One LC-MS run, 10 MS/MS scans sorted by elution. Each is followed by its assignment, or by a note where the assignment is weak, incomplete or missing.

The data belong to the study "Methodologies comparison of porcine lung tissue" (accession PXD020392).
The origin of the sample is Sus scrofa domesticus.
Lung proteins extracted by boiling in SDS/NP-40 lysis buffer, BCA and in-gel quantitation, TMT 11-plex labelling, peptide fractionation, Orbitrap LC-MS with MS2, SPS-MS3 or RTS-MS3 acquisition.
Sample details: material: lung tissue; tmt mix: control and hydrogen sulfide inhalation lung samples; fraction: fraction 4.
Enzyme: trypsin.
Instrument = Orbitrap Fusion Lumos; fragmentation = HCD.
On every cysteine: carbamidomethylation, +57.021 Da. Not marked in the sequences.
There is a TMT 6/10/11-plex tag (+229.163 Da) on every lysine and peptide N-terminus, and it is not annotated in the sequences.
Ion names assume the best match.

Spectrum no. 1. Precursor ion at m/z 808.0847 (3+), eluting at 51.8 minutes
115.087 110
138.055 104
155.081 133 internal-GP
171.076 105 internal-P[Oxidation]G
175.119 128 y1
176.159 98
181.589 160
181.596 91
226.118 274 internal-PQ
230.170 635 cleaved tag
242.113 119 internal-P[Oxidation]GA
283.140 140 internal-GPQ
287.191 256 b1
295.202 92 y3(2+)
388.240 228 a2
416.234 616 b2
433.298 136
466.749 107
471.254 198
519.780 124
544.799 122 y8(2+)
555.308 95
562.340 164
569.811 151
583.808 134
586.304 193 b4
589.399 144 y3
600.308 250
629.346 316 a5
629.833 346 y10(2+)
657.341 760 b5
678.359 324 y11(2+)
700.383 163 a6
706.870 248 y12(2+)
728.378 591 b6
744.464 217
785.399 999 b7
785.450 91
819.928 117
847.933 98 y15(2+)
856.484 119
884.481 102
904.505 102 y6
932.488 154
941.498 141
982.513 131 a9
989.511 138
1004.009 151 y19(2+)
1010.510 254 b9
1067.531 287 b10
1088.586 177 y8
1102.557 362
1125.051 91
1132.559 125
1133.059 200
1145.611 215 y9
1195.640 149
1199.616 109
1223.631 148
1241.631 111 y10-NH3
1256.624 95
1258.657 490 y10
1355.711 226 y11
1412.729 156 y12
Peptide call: GEP[Oxidation]GAAGPQGPP[Oxidation]GPSGEEGKR
Confidence in the match: 0.75
Observed mass: 2421.232 Da

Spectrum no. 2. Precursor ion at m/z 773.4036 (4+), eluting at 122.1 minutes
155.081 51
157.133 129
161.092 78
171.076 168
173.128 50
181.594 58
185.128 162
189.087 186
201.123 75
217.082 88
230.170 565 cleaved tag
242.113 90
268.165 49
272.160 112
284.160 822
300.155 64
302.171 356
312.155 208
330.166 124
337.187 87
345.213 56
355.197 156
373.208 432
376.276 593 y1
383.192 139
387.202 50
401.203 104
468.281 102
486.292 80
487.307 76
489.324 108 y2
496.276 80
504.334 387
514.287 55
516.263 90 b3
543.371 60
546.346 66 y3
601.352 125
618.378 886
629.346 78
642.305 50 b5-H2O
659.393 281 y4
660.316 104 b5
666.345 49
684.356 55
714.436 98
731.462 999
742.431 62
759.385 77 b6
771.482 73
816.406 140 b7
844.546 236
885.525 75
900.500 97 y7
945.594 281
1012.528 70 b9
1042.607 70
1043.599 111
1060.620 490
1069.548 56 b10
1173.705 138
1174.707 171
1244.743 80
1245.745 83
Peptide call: GNDGSVGPVGPAGPIGSAGPP[Oxidation]GFP[Oxidation]GAP[Oxidation]GP[Oxidation]K
Confidence in the match: 0.30
Observed mass: 3089.585 Da

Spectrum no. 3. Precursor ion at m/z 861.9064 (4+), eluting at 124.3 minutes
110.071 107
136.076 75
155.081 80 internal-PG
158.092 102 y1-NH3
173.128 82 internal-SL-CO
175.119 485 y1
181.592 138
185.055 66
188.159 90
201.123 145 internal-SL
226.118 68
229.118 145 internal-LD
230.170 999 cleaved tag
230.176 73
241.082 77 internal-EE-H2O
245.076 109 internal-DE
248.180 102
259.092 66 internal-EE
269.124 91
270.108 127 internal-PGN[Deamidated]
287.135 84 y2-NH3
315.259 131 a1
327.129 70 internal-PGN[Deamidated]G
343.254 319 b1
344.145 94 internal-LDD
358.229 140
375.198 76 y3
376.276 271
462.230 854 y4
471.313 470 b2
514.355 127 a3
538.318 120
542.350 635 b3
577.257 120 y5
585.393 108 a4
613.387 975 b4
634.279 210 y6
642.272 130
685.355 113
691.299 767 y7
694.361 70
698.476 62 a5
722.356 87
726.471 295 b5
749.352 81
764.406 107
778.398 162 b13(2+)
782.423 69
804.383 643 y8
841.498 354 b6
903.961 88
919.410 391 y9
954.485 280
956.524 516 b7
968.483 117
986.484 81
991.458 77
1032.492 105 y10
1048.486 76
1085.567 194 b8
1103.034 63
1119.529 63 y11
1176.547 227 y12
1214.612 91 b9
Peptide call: LQAALDDEEAGGRPAM[Oxidation]EPGN[Deamidated]GSLDLGGDSAER
Confidence in the match: 0.90
PTMs: oxidation on M16 and deamidation on N20
Calculated monoisotopic mass: 3443.5950 Da
Observed mass: 3443.596 Da

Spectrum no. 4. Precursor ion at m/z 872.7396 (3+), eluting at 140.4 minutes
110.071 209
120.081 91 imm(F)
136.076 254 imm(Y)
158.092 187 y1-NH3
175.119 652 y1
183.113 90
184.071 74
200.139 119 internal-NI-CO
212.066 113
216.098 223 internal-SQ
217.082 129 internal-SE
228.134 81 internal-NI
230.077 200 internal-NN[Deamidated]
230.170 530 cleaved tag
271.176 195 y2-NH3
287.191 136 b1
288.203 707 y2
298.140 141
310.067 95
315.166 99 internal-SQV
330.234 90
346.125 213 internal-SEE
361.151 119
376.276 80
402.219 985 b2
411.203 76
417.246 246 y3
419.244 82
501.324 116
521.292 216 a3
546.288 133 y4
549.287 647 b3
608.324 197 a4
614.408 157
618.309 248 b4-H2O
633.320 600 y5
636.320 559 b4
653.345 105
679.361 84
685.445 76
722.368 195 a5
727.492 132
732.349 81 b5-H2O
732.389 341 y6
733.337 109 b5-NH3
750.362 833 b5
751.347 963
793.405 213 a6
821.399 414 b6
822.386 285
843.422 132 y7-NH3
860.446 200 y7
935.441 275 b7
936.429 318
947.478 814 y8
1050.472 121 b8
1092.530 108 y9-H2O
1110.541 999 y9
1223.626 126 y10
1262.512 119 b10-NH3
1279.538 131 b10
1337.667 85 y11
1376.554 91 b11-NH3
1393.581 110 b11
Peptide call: GDFSNANN[Deamidated]NDNIYSQVSEELR
Confidence in the match: 0.65
Competing matches: GDFSNAN[Deamidated]NNDNIYSQVSEELR, 0.30
The peaks do not settle the modification site.
Observed mass: 2615.197 Da

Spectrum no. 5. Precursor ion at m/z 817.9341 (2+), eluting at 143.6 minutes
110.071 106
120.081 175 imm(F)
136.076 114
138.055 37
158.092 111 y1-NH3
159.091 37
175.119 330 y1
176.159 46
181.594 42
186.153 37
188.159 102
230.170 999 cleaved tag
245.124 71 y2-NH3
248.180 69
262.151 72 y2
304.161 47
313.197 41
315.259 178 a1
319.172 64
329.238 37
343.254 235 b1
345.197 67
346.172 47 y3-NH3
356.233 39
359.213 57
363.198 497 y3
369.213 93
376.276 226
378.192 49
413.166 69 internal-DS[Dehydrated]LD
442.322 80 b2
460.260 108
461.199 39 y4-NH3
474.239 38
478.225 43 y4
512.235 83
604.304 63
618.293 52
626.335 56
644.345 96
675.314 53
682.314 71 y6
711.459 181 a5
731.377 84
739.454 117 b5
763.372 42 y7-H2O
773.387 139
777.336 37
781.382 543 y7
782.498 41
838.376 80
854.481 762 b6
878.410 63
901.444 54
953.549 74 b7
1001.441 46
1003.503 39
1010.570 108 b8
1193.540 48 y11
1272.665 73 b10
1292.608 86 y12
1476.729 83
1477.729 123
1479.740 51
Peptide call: LVDS[Dehydrated]LDVGFDTSR
Confidence in the match: 0.40
Competing matches: LVDSLD[Dehydrated]VGFDTSR, 0.30; LVD[Dehydrated]SLDVGFDTSR, 0.20
The peaks do not settle the modification site.
Observed mass: 1633.854 Da

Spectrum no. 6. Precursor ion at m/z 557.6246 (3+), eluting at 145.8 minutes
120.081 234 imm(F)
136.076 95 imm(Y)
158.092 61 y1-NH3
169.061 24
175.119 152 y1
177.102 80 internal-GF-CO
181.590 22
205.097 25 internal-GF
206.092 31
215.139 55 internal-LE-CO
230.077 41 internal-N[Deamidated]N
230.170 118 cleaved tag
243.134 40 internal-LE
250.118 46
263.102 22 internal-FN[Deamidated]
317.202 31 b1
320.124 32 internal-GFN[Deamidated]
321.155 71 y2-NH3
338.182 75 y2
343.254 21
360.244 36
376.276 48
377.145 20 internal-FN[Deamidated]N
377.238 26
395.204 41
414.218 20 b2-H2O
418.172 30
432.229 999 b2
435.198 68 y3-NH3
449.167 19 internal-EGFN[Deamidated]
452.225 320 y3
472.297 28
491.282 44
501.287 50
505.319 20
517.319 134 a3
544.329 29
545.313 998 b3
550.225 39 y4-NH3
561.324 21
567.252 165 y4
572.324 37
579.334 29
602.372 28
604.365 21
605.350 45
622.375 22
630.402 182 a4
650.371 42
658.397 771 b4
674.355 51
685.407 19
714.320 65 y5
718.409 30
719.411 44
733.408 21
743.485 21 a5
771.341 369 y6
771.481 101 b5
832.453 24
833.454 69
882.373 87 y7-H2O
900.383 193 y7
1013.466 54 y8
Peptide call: SDLLLEGFN[Deamidated]NYR
Confidence in the match: 0.99
PTMs: deamidation on N9
Calculated monoisotopic mass: 1669.8514 Da
Observed mass: 1669.852 Da

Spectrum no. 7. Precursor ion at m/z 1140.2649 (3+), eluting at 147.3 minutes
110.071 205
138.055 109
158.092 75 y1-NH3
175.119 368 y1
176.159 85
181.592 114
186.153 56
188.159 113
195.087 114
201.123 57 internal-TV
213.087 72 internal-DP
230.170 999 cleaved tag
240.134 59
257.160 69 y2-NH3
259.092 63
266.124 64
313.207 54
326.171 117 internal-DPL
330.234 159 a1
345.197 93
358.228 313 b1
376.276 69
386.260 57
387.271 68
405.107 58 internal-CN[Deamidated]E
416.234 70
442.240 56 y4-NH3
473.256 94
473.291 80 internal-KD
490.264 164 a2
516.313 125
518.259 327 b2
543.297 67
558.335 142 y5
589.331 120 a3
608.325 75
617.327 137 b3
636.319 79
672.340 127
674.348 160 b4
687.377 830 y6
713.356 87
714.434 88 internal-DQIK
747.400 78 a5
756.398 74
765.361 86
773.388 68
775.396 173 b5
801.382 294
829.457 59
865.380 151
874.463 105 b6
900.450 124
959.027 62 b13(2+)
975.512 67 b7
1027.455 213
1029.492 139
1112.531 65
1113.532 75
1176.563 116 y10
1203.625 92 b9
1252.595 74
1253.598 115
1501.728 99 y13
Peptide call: QCVGTVTLDQIKDPLDITCN[Deamidated]EVQGVR picked at isotope +1
Confidence in the match: 0.90
PTMs: deamidation on N20
Calculated monoisotopic mass: 3416.7685 Da
Observed mass: 3417.773 Da (M+1 peak)

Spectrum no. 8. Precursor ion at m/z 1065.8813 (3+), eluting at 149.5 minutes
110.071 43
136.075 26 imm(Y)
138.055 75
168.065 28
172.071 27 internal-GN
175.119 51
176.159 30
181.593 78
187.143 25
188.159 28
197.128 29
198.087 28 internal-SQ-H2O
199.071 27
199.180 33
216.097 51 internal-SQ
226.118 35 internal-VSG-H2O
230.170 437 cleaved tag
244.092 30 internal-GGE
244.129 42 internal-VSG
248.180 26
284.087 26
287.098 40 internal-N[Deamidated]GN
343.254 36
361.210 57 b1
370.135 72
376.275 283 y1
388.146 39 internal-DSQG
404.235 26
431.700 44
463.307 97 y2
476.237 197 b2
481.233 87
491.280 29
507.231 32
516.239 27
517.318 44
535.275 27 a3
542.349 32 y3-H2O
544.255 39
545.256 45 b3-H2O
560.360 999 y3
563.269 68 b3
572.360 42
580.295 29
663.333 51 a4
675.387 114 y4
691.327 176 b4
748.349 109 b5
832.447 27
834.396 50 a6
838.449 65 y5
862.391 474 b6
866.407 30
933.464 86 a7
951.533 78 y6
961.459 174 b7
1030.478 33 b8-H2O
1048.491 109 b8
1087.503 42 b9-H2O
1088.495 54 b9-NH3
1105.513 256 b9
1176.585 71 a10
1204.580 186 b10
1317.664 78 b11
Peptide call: MDSQGNVSGVLIAGGEN[Deamidated]GNTILYDPSK
Confidence in the match: 0.75
Competing matches: MDSQGNVSGVLIAGGENGN[Deamidated]TILYDPSK, 0.15
Observed mass: 3194.622 Da

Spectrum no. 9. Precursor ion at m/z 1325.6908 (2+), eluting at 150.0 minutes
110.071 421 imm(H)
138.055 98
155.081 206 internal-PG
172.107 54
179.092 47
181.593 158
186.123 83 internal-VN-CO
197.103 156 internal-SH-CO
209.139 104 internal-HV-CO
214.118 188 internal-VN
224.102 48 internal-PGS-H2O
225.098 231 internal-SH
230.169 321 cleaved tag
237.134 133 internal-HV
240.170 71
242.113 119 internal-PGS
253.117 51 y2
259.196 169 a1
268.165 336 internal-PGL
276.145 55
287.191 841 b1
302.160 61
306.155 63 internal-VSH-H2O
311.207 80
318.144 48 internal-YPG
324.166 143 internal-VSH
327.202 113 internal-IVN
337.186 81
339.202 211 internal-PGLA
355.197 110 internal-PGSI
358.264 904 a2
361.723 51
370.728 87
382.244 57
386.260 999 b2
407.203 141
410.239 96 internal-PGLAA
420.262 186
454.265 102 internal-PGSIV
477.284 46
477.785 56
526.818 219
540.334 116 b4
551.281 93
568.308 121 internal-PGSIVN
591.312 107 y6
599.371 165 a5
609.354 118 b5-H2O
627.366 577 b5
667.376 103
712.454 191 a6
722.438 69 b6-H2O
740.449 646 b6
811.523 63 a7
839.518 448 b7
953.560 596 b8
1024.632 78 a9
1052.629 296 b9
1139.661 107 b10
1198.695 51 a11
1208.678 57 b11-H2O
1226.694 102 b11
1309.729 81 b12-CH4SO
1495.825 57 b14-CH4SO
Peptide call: GVPGSIVNVSSM[Oxidation]VSHVTYPGLAAY
Confidence in the match: 0.90
Competing matches: GVPGSIVNVSSMVSHVTYP[Oxidation]GLAAY, 0.10
The peaks do not settle the modification site.
PTMs: oxidation on M12
Calculated monoisotopic mass: 2649.3675 Da
Observed mass: 2649.367 Da

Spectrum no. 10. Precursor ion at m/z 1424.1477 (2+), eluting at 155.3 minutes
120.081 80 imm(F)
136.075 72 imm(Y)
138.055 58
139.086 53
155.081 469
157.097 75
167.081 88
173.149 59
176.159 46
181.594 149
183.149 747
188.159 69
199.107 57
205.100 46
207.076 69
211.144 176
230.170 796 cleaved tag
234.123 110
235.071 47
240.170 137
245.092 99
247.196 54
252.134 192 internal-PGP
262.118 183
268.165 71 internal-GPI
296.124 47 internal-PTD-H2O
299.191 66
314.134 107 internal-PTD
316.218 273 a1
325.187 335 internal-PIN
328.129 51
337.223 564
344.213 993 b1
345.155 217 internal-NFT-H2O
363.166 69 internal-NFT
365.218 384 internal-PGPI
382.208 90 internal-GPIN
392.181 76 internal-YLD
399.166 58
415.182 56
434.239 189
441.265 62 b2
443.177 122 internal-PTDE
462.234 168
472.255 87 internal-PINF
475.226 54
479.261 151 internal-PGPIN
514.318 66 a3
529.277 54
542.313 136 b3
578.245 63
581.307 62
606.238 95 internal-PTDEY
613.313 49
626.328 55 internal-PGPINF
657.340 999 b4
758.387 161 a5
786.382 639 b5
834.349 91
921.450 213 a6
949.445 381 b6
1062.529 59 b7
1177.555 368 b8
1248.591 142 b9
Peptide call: NPTDEYLDAMMNEAPGPINFTMF
Confidence in the match: 0.90
PTMs: only the fixed ones
Calculated monoisotopic mass: 2846.2804 Da
Observed mass: 2846.281 Da